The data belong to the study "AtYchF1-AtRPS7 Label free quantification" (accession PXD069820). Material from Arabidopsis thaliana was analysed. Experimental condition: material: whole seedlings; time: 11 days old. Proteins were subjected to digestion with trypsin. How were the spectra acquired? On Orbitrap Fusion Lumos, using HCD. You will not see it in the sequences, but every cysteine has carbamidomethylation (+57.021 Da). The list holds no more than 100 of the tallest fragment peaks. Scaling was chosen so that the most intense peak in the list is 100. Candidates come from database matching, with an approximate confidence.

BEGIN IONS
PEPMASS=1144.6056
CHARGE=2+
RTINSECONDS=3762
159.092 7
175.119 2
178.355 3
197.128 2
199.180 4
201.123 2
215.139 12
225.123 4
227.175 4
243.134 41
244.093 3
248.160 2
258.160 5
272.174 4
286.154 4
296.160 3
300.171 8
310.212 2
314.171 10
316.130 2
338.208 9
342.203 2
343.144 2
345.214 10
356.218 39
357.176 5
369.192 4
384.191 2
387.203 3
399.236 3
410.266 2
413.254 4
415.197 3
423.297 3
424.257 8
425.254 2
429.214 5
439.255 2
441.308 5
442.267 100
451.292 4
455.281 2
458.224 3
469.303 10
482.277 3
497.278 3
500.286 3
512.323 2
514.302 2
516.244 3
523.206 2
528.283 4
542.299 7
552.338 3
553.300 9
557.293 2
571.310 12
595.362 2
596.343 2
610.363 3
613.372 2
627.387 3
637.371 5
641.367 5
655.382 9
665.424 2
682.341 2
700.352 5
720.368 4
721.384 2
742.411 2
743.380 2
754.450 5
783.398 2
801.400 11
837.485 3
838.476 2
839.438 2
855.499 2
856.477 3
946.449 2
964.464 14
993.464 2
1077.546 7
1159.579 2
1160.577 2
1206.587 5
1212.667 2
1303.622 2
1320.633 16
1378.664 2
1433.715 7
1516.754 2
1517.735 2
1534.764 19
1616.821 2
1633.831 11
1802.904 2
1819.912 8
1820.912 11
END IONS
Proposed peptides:
* ELLIWVTINEIYTEEPPTK	99%
Mods: none; Calculated mass: 2287.1988 Da; Error: -0.9 ppm; Bonds covered: 16 of 18; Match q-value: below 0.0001; Order taken from the database: E1-L2, T18-K19
Peak annotations: 159.092 is immonium W, 199.180 is internal LL-CO, 201.123 is internal VT, 215.139 is a2, 225.123 is b2-H2O, 227.175 is internal LL, 243.134 is b2, 244.093 is internal NE, 248.160 is y2, 258.160 is internal WV-CO, 272.174 is internal IW-CO, 286.154 is internal WV, 296.160 is internal PPT, 300.171 is internal IW, 338.208 is b3-H2O, 345.214 is y3, 356.218 is b3, 357.176 is internal INE, 369.192 is internal WVT-H2O, 387.203 is internal WVT, 399.236 is internal IWV, 413.254 is internal LIW, 424.257 is y4-H2O, 441.308 is a4, 442.267 is y4, 451.292 is b4-H2O, 458.224 is internal TINE, 469.303 is b4, 500.286 is internal IWVT, 512.323 is internal LIWV, 523.206 is internal YTEE, 553.300 is y5-H2O, 571.310 is y5, 627.387 is a5, 637.371 is b5-H2O, 655.382 is b5, 682.341 is y6-H2O, 700.352 is y6, 754.450 is b6, 801.400 is y7, 837.485 is b7-H2O, 855.499 is b7, 946.449 is y8-H2O, 964.464 is y8, 1077.546 is y9, 1206.587 is y10, 1320.633 is y11, 1433.715 is y12, 1516.754 is y13-H2O, 1517.735 is y13-NH3, 1534.764 is y13, 1616.821 is y14-NH3, 1633.831 is y14, 1819.912 is y15, 1820.912 is y15 M+1